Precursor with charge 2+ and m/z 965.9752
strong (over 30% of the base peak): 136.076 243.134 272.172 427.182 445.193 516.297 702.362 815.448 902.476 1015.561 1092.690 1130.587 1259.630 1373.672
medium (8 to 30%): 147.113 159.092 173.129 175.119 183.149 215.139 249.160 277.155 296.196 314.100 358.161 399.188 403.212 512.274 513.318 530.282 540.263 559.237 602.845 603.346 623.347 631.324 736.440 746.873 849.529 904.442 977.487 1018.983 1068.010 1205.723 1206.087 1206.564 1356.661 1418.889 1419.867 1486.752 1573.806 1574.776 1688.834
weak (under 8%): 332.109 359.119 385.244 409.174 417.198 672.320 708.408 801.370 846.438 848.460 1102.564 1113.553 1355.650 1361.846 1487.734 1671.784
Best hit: IEDSINEDLSLADLMPR, confident, 99%
PTMs: none
Precursor mass error: +0.3 ppm
Intensity explained: 61%
Bonds covered: 15 of 16
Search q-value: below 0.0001
Observed mass: 1929.936 Da
Stretches of unproven order: I1-E2
What each peak is: {"y12": 1373.672, "y8": 902.476, "y10": 1130.587, "y2": 272.172, "y4": 516.297, "y9": 1015.561, "b4-H2O": 427.182, "b2": 243.134, "y11": 1259.630, "y6": 702.362, "b4": 445.193, "y7": 815.448, "a2": 215.139, "y5": 631.324, "y3": 403.212, "y1": 175.119, "b3": 358.161, "y13": 1486.752, "b5-H2O": 540.263, "internal-EDS-H2O": 314.100, "internal-EDS": 332.109, "internal-LSLA": 385.244, "b6": 672.320, "a4": 417.198, "b7": 801.370, "internal-NED": 359.119, "y10-NH3": 1113.553, "y15-NH3": 1671.784}

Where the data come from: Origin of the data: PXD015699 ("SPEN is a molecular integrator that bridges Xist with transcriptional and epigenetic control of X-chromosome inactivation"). The analysed material came from Mus musculus. Sample details: material: nuclear extract; extract: GFP-trap immunoprecipitate. Digested with trypsin. Recorded with HCD fragmentation (instrument: Q Exactive HF-X).